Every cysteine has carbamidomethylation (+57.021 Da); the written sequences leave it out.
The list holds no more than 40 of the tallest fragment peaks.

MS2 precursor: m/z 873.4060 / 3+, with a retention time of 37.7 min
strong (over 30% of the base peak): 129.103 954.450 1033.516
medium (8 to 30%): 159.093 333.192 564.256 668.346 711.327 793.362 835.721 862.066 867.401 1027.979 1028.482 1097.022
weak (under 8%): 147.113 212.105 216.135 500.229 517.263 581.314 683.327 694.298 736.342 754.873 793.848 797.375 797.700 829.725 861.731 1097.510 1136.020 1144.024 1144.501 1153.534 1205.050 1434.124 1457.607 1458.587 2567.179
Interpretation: NPTNHFPSSEGDSSKPSLMSNAWK
Chance of being right: 90%
Protein's organism: Homo sapiens
Observed mass: 2617.196 Da
Residues the ladder does not order: N1-P2, N4-H5, P7-D12, P16-L18, M19-A22
Marked peaks: {"147.113": "y1 +K", "333.192": "y2 +W", "736.342": "y6", "1033.516": "y9 +PSL", "517.263": "y9²⁺", "581.314": "y10²⁺ +K", "668.346": "y12²⁺ +SS", "954.450": "y18²⁺", "1027.979": "y19²⁺ +F", "1153.534": "y21²⁺ +NH", "212.105": "b2 +NP", "564.256": "b5 +TNH", "711.327": "b6 +F", "1457.607": "b14", "793.362": "b15²⁺ +K", "129.103": "y1-H2O", "694.298": "b6-NH3", "683.327": "a6", "867.401": "precursor-H2O³⁺", "216.135": "SK internal", "500.229": "TNHF internal", "159.093": "imm(W)", "1028.482": "y19²⁺+i"}

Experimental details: In terms of species, the sample is from Homo sapiens. The proteins were cleaved with trypsin. Spectra were acquired by HCD fragmentation.